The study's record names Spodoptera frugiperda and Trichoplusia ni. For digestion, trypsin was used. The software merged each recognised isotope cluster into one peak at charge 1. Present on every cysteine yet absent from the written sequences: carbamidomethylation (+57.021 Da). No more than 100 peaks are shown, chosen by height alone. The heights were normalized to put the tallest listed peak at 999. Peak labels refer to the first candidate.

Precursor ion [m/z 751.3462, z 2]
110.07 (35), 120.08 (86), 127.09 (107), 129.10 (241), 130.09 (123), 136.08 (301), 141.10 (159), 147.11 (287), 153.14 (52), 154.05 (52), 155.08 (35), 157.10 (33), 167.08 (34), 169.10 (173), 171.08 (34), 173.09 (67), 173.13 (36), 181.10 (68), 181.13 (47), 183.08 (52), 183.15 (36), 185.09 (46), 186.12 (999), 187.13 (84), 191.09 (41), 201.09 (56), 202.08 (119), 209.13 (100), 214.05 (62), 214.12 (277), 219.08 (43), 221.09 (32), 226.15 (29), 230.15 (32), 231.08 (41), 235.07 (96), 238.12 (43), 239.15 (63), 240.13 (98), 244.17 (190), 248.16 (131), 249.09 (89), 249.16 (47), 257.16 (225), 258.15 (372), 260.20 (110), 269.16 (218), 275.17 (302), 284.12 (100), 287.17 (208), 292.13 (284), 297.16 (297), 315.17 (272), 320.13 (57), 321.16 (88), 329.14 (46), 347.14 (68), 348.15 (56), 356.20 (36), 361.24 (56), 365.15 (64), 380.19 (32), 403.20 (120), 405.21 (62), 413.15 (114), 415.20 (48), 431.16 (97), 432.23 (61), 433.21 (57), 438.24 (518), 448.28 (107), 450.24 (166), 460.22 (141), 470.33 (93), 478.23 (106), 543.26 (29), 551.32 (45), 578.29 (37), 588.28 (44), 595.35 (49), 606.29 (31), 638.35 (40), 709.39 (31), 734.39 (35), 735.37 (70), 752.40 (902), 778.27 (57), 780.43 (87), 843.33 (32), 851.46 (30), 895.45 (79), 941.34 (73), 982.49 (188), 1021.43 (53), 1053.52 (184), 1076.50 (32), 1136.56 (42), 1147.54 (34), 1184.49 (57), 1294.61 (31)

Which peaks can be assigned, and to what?
y1 147.11, y1-H2O 129.10, y9 982.49, y10 1053.52, y2 248.16, y1-NH3 130.09, y4 448.28, b3-H2O 284.12, b4-H2O 431.16, y7 780.43, imm(F) 120.08, y8 895.45, a2 173.09, b2 201.09, y3 361.24, b2-H2O 183.08, y5 595.35, y11-CH4SO 1136.56, y2-H2O 230.15, y6 709.39

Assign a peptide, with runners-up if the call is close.
EATM[Oxidation]ASDANFSLTK (0.99)

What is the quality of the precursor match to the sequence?
Using the theoretical m/z of 751.3456, one obtains an error of +0.8 ppm.

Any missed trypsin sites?
No, none.

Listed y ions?
y1, y2, y3, y4, y5, y6, y7, y8, y9 and y10.